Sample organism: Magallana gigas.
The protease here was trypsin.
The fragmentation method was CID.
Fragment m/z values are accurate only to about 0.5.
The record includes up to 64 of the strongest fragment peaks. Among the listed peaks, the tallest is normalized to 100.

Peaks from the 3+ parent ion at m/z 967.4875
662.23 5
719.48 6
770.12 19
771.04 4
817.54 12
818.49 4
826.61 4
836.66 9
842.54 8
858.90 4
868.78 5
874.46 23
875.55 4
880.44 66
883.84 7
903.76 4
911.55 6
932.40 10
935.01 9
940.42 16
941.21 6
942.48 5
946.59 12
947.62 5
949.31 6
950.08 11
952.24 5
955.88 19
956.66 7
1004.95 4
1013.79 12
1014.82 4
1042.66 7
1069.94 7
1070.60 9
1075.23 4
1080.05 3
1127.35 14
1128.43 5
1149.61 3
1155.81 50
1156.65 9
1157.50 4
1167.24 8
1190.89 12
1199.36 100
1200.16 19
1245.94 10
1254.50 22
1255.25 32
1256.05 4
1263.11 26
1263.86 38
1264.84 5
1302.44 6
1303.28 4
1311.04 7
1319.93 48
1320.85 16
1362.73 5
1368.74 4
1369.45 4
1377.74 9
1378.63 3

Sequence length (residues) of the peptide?
Its length is 25 residues.

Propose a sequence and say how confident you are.
VYLQSGNLM(ox)LNITDKDFDSNLENLK
Reliability: 0.99

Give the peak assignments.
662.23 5 ?
719.48 6 y12++
770.12 19 y13++
771.04 4 ?
817.54 12 y7
818.49 4 y7 isotope
826.61 4 y14++
836.66 9 ?
842.54 8 ?
858.90 4 ?
868.78 5 ?
874.46 23 ?
875.55 4 ?
880.44 66 y23+++
883.84 7 ?
903.76 4 ?
911.55 6 b16++
932.40 10 y8
935.01 9 ?
940.42 16 y16++
941.21 6 ?
942.48 5 ?
946.59 12 ?
947.62 5 ?
949.31 6 ?
950.08 11 ?
952.24 5 ?
955.88 19 ?
956.66 7 ?
1004.95 4 ?
1013.79 12 y17++
1014.82 4 ?
1042.66 7 b18++
1069.94 7 ?
1070.60 9 ?
1075.23 4 ?
1080.05 3 ?
1127.35 14 y19++
1128.43 5 ?
1149.61 3 ?
1155.81 50 y20++
1156.65 9 ?
1157.50 4 ?
1167.24 8 ?
1190.89 12 ?
1199.36 100 y21++
1200.16 19 ?
1245.94 10 ?
1254.50 22 ?
1255.25 32 b22-H2O++
1256.05 4 ?
1263.11 26 y22++
1263.86 38 ?
1264.84 5 ?
1302.44 6 ?
1303.28 4 ?
1311.04 7 ?
1319.93 48 y23++
1320.85 16 ?
1362.73 5 b12
1368.74 4 ?
1369.45 4 ?
1377.74 9 b24++
1378.63 3 ?

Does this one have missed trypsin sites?
Count: 1. Location: after K15.

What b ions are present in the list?
b12, b16, b18 and b24.

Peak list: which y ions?
y7, y8, y12, y13, y14, y16, y17, y19, y20, y21, y22 and y23.